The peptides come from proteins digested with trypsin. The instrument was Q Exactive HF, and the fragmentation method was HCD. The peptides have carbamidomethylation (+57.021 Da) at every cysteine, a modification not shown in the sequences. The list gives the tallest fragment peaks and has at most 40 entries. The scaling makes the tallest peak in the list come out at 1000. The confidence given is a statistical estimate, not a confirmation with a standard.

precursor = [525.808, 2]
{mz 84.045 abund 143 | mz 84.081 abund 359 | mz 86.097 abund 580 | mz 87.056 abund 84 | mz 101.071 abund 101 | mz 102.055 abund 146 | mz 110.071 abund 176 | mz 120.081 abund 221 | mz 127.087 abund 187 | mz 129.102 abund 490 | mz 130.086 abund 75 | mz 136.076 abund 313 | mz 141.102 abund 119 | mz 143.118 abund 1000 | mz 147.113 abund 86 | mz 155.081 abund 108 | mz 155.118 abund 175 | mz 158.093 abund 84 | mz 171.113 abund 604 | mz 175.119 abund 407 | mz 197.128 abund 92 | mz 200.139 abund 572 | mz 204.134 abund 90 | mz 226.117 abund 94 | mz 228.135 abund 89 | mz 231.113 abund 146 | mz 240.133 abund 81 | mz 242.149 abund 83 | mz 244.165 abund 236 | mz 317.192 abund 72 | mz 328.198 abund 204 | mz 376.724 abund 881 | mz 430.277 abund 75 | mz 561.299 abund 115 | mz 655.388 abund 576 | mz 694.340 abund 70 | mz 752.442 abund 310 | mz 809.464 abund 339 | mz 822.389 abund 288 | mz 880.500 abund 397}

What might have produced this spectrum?
AVAGPPQLAAR [near certain, 99%]

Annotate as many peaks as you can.
84.045 [imm Q-NH3] | 86.097 [imm L/I] | 101.071 [imm Q] | 127.087 [int. GP-CO] | 143.118 [a2] | 155.081 [int. GP] | 158.093 [y1-NH3] | 171.113 [b2] | 175.119 [y1] | 226.117 [int. PQ] | 228.135 [int. VAG] | 242.149 [b3] | 317.192 [y3] | 328.198 [y6^2] | 376.724 [y7^2] | 430.277 [y4] | 655.388 [y6] | 752.442 [y7] | 809.464 [y8] | 880.500 [y9]

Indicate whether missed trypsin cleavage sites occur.
No.